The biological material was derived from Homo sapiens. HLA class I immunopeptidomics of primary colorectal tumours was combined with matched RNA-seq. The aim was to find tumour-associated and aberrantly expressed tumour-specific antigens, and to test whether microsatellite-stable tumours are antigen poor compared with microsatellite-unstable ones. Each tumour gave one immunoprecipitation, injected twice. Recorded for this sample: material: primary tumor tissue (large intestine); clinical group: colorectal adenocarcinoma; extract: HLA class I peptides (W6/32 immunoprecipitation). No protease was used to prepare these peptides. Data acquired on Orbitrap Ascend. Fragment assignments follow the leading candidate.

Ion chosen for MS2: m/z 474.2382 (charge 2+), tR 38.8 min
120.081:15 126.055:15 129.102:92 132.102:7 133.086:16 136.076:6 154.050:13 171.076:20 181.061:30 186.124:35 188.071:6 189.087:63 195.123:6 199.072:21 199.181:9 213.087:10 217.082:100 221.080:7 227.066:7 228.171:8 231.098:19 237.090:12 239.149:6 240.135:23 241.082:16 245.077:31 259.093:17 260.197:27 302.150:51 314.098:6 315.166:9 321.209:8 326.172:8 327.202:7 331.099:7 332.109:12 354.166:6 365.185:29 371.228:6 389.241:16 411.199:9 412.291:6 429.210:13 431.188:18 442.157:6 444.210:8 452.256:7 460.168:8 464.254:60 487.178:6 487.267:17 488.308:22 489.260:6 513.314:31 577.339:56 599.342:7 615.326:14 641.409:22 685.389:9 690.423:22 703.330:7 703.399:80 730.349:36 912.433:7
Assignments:
132.102 → y_1
260.197 → y_2
389.241 → y_3
488.308 → y_4
703.399 → y_6
245.077 → b_2
332.109 → b_3
460.168 → b_4
371.228 → y_3-H2O
599.342 → y_5-NH3
685.389 → y_6-H2O
227.066 → b_2-H2O
314.098 → b_3-H2O
442.157 → b_4-H2O
217.082 → a_2
315.166 → int. SQV
444.210 → int. ESQV
Candidate: DESQVEKL (99%)
Mods: none; Calculated monoisotopic mass: 946.4607 Da; Precursor mass error: +1.2 ppm; Bond coverage: 6 of 7; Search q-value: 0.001; Source protein: Pleckstrin homology domain-containing family S member 1 (PLEKHS1, Q5SXH7); Position in protein: 314-321; Taxon: Homo sapiens